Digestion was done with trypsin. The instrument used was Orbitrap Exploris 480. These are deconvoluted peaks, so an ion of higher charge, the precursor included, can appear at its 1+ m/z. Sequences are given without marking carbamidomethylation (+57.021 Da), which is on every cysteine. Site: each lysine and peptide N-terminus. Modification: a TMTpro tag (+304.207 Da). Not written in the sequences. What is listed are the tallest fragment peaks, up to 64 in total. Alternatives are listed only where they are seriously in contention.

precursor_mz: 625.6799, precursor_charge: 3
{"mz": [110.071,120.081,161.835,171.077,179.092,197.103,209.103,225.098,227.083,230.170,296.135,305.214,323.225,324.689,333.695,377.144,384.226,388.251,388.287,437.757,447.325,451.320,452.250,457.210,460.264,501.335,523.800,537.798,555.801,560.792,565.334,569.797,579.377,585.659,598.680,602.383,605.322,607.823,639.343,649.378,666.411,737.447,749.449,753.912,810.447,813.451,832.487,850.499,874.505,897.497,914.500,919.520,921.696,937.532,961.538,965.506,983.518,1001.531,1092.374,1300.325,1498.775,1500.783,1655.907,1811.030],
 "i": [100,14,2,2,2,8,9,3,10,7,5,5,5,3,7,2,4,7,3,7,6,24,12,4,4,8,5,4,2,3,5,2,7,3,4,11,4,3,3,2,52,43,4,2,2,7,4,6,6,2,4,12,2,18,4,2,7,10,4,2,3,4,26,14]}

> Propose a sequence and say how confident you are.
M[Oxidation]ITFTSHASQK (near certain)

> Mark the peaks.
[(110.071, "imm. H"), (120.081, "imm. F"), (197.103, "int. SH-28"), (209.103, "int. HA"), (225.098, "int. SH"), (296.135, "int. SHA"), (305.214, "intact tag"), (437.757, "y5^2"), (451.320, "y1"), (452.250, "b1"), (501.335, "b2-64"), (560.792, "b7-18^2"), (565.334, "b2"), (569.797, "b7^2"), (579.377, "y2"), (602.383, "b3-64"), (605.322, "b8^2"), (649.378, "y3-17"), (666.411, "y3"), (737.447, "y4"), (749.449, "b4-64"), (813.451, "b4"), (850.499, "b5-64"), (874.505, "y5"), (914.500, "b5"), (937.532, "b6-64"), (961.538, "y6"), (983.518, "b6-18"), (1001.531, "b6")]

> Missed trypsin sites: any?
Missed cleavages: none.

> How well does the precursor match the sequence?
By calculation the m/z is 625.6812, which means an error of -2.0 ppm.

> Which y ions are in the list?
y1, y2, y3, y4, y5 and y6.